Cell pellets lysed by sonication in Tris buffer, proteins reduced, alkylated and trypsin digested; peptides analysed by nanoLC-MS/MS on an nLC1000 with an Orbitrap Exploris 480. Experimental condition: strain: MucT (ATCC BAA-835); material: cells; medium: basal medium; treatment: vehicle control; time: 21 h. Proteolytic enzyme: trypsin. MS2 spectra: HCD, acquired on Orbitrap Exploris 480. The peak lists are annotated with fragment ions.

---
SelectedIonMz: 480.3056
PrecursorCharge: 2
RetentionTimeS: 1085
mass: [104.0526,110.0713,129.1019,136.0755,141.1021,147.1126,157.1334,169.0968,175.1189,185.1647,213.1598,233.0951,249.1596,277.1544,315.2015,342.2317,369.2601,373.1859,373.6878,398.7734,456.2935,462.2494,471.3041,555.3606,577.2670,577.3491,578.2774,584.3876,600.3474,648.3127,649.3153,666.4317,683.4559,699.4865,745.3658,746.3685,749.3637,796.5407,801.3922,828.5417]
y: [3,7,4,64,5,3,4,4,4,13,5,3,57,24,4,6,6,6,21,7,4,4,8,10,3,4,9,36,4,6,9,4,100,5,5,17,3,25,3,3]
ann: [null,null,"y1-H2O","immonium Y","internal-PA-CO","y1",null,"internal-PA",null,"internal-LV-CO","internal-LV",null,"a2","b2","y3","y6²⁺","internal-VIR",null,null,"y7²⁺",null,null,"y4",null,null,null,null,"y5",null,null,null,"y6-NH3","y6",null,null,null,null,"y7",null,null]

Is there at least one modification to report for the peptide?
No, there is none to report.

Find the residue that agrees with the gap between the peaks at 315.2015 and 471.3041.
A difference of 156.1026 is observed; it matches arginine (R), residue mass 156.1011.

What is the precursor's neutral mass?
Evaluating 2 × (m/z − 1.00728) gives 958.597 Da.

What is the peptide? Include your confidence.
1) YLVIRPAK, probability 99%

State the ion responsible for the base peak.
At m/z 683.4559: y6, corresponding to the last 6 residues (VIRPAK), charge 1+.